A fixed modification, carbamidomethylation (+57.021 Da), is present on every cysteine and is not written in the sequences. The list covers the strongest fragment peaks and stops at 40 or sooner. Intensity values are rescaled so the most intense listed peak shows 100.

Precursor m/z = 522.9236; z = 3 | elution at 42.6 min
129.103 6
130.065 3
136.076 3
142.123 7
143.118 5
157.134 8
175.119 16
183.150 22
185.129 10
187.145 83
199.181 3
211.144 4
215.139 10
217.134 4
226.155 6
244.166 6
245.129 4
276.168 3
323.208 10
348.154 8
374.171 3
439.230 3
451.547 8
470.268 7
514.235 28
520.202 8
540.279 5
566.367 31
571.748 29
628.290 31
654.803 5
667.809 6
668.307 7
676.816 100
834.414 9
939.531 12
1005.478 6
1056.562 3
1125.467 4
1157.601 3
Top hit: TIPIDGNFFTYTR with a sodium ion in place of a proton (+21.982 Da) (unlocalised)
Confidence in the match: strong
Observed mass: 1565.749 Da
Peak annotations:
- 136.076: Y immonium
- 175.119: y1
- 183.150: internal IP-28
- 187.145: a2
- 211.144: internal IP
- 215.139: b2
- 276.168: y2
- 348.154: internal PID[+21.9819]
- 439.230: y3
- 451.547: y11^3
- 540.279: y4
- 571.748: y9^2
- 628.290: y10^2
- 667.809: y11-18^2
- 668.307: y11-17^2
- 676.816: y11^2
- 834.414: y6
- 1005.478: y8
- 1125.467: y9-17

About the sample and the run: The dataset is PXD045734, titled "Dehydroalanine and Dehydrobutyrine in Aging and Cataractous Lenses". Taxon: Homo sapiens. The sample: material: lens fiber cells; extract: urea-insoluble fraction. Protease: trypsin. Instrument: Q Exactive (fragmentation by HCD).